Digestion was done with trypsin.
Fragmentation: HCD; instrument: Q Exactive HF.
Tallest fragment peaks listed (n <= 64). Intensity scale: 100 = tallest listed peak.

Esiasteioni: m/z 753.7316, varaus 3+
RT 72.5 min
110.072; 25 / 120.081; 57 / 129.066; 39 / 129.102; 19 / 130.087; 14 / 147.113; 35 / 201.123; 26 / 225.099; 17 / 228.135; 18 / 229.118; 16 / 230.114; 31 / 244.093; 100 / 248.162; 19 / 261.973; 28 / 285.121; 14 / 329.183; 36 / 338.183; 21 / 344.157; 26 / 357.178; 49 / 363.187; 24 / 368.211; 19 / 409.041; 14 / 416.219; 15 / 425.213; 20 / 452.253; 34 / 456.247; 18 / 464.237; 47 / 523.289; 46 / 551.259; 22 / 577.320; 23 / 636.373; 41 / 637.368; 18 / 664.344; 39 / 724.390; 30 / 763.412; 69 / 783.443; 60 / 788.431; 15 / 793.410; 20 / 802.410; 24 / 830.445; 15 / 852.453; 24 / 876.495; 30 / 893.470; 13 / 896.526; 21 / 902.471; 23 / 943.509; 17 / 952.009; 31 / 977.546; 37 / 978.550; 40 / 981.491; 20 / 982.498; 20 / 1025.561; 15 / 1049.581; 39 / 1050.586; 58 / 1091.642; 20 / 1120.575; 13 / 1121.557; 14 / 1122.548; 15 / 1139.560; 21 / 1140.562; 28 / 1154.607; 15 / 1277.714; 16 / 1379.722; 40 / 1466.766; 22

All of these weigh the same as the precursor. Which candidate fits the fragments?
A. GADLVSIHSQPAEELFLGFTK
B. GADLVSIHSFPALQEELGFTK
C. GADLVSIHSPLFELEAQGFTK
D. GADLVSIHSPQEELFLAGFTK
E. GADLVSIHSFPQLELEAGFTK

Answer: D
How many b and y ions does each candidate match? 14 for A, 13 for B, 14 for C, 18 for D and 14 for E.

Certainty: fairly confident
Peak assignments: 110.072: imm(H), 120.081: imm(F), 129.066: b_2, 129.102: y_1-H2O, 130.087: y_1-NH3, 147.113: y_1, 201.123: int SI, 225.099: int HS, 229.118: int DL, 244.093: b_3, 248.162: y_2, 329.183: a_4, 338.183: int SIH, 357.178: b_4, 425.213: int SIHS, 452.253: y_4, 456.247: b_5, 523.289: y_5, 636.373: y_6, 783.443: y_7, 802.410: y_14(2+), 893.470: y_16-H2O(2+), 896.526: y_8, 902.471: y_16(2+), 952.009: y_17(2+), 1025.561: y_9, 1154.607: y_10, 1379.722: y_12, 1466.766: y_13
Further peaks fit a co-eluting peptide: LGEHNIVINEGTEQFITSEK (3+), giving 363.187: y_3, 464.237: y_4, 551.259: b_5, 577.320: y_5, 664.344: b_6, 724.390: y_6, 763.412: b_7, 852.453: y_7, 876.495: b_8, 981.491: y_8, 1139.560: y_10